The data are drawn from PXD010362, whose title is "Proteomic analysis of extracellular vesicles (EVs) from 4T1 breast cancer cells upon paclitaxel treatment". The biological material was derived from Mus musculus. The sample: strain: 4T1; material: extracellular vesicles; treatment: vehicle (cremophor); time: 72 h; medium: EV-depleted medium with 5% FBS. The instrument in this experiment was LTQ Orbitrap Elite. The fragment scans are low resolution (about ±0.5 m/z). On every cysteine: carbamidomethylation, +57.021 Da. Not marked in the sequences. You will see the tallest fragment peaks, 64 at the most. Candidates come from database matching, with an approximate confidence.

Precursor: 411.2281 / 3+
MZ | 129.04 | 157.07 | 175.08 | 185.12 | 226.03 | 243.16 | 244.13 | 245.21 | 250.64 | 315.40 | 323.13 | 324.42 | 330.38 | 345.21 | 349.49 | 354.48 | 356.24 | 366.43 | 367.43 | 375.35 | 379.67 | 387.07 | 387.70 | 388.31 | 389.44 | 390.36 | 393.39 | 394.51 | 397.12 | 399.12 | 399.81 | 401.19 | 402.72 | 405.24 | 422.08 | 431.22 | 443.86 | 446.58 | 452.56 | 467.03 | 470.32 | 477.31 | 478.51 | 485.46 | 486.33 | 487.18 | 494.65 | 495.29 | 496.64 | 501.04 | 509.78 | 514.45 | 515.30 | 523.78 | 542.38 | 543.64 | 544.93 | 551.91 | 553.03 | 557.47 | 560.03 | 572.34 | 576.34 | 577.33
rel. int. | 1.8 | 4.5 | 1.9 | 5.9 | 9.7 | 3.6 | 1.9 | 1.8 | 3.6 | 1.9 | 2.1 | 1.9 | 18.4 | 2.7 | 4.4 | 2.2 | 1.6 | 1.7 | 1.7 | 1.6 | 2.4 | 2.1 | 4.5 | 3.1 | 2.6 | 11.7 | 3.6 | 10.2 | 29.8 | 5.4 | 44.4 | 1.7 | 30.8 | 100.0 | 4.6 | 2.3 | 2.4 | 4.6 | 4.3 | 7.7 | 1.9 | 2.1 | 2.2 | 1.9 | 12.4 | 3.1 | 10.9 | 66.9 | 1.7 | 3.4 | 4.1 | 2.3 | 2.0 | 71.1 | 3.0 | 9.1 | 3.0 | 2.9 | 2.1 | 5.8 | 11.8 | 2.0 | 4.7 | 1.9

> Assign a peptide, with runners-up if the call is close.
- [Acetyl]-TVPLYESPRK - probable

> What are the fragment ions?
243.16 -> b2 | 390.36 -> y6^2 | 405.24 -> p-18^3 | 486.33 -> y8-18^2 | 495.29 -> y8^2 | 543.64 -> b9^2

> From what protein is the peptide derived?
DNA damage-binding protein 1 (Ddb1, Q3U1J4), residues 714 to 723.